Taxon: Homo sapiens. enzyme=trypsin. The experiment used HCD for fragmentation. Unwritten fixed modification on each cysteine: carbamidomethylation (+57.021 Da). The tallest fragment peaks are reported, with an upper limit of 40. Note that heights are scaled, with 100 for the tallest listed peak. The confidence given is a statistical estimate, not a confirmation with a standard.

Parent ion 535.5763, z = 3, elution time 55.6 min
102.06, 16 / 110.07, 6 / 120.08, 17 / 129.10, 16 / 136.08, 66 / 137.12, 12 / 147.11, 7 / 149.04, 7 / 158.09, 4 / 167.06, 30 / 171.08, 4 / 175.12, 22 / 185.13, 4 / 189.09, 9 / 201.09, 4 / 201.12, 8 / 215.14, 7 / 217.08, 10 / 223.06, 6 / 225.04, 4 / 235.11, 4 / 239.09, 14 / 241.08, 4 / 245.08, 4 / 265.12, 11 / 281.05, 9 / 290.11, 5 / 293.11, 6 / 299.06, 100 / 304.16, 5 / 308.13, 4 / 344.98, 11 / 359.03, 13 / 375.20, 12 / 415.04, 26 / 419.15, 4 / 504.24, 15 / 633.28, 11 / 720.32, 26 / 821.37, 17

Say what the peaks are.
175.12 [y1 +R]; 304.16 [y2 +E]; 375.20 [y3 +A]; 504.24 [y4 +E]; 633.28 [y5 +E]; 720.32 [y6 +S]; 821.37 [y7 +T]; 293.11 [b2 +YE]; 158.09 [y1-NH3]; 419.15 [b4-H2O]; 265.12 [a2]; 290.11 [int GSY-H2O]; 308.13 [int GSY]; 102.06 [immonium E]; 136.08 [immonium Y]

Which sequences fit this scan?
  YEGSYALTSEEAER 99%

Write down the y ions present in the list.
y1, y2, y3, y4, y5, y6 and y7.

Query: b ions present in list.
b2.

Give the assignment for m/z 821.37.
For m/z 821.37, the assignment is y7: the last 7 residues (TSEEAER), charge 1+.

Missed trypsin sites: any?
The peptide contains none.